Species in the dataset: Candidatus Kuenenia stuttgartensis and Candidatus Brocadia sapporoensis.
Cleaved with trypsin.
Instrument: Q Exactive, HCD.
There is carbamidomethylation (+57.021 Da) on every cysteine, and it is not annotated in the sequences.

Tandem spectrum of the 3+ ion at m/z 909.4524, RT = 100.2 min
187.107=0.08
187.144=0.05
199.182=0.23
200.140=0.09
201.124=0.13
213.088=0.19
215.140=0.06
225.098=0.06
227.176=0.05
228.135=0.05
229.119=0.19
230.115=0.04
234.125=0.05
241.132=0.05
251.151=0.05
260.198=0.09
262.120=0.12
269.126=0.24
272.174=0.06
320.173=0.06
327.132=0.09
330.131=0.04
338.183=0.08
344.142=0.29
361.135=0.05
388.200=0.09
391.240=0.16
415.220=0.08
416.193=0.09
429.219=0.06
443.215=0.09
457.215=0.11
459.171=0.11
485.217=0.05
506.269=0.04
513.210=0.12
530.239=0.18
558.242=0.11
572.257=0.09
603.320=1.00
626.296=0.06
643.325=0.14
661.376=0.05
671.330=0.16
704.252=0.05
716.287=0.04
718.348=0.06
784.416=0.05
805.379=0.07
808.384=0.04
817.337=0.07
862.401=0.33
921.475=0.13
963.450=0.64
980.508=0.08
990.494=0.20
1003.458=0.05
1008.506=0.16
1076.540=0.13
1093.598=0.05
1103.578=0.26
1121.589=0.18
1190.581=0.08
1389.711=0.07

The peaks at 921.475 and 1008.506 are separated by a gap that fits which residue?
A gap of 87.031 fits serine (S), residue mass 87.032.

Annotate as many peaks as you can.
| m/z | ion |
|---|---|
| 260.198 | y2 +LK |
| 391.240 | y3 +M |
| 506.269 | y4 +D |
| 603.320 | y5 +P |
| 718.348 | y6 +D |
| 805.379 | y7 +S |
| 862.401 | y8 +G |
| 963.450 | y9 +T |
| 1076.540 | y10 +I |
| 1190.581 | y11 +N |
| 229.119 | b2 +ID |
| 344.142 | b3 +D |
| 443.215 | b4 +V |
| 572.257 | b5 +E |
| 671.330 | b6 +V |
| 784.416 | b7 +I |
| 921.475 | b8 +H |
| 1008.506 | b9 +S |
| 1121.589 | b10 +L |
| 1389.711 | b13 +PGN |
| 990.494 | b9-18 |
| 1103.578 | b10-18 |
| 201.124 | a2 |
| 415.220 | a4 |
| 980.508 | a9 |
| 1093.598 | a10 |
| 187.144 | internal IT-28 |
| 200.140 | internal NI-28 |
| 213.088 | internal DP |
| 215.140 | internal IT |
| 225.098 | internal HS |
| 228.135 | internal NI |
| 234.125 | internal NF-28 |
| 251.151 | internal IH |
| 262.120 | internal NF |
| 269.126 | internal PGN |
| 320.173 | internal IHS-18 |
| 330.131 | internal DDV |
| 338.183 | internal IHS |
| 361.135 | internal TGSD |
| 416.193 | internal PGNF |
| 457.215 | internal PDML |
| 459.171 | internal DDVE |
| 530.239 | internal PGNFN |
| 643.325 | internal PGNFNI |

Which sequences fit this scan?
IDDVEVIHSLPGNFNITGSDPDMLK
Reliability: 0.99

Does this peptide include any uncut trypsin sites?
Count: 0.

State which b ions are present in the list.
b2, b3, b4, b5, b6, b7, b8, b9, b10 and b13.

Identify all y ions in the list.
y2, y3, y4, y5, y6, y7, y8, y9, y10 and y11.